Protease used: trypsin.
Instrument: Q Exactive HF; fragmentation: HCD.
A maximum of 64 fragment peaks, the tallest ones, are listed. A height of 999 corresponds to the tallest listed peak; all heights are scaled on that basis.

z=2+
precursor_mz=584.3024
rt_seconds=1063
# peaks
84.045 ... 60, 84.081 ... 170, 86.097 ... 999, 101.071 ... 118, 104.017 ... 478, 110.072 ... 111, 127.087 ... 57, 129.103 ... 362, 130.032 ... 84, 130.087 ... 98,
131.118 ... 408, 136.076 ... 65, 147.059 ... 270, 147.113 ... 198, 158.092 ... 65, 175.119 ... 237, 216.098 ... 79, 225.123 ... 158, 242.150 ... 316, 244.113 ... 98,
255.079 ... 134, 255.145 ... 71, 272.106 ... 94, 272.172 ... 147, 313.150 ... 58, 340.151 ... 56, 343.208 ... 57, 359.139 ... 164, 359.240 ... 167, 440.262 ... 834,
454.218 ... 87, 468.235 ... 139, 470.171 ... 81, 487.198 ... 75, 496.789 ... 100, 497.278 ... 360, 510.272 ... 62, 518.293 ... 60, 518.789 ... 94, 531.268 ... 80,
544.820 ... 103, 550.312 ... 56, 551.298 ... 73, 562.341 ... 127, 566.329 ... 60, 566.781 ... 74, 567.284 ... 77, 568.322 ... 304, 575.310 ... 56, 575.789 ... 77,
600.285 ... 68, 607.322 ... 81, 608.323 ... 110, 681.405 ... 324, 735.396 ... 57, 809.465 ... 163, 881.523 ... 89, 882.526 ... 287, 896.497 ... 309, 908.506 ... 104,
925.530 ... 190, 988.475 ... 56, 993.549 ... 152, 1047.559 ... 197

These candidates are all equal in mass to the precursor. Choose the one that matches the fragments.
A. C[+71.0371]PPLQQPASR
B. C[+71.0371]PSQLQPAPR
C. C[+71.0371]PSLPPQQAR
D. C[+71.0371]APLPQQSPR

B, i.e. C[+71.0371]PSQLQPAPR.

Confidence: strong
Annotation:
| m/z | ion |
|---|---|
| 175.119 | y1+ |
| 272.172 | y2+ |
| 343.208 | y3+ |
| 440.262 | y4+ |
| 568.322 | y5+ |
| 681.405 | y6+ |
| 809.465 | y7+ |
| 896.497 | y8+ |
| 993.549 | y9+ |
| 497.278 | y9++ |
| 272.106 | b2+ |
| 359.139 | b3+ |
| 487.198 | b4+ |
| 600.285 | b5+ |
| 158.092 | y1-NH3+ |
| 255.145 | y2-NH3+ |
| 551.298 | y5-NH3+ |
| 470.171 | b4-NH3+ |
| 147.059 | a1+ |
| 244.113 | a2+ |
| 575.789 | precursor-NH3++ |
| 216.098 | SQ internal |
| 242.150 | QL internal |
| 313.150 | PSQ internal |
| 84.045 | imm. Q-NH3 |
| 86.097 | imm. L/I |
| 101.071 | imm. Q |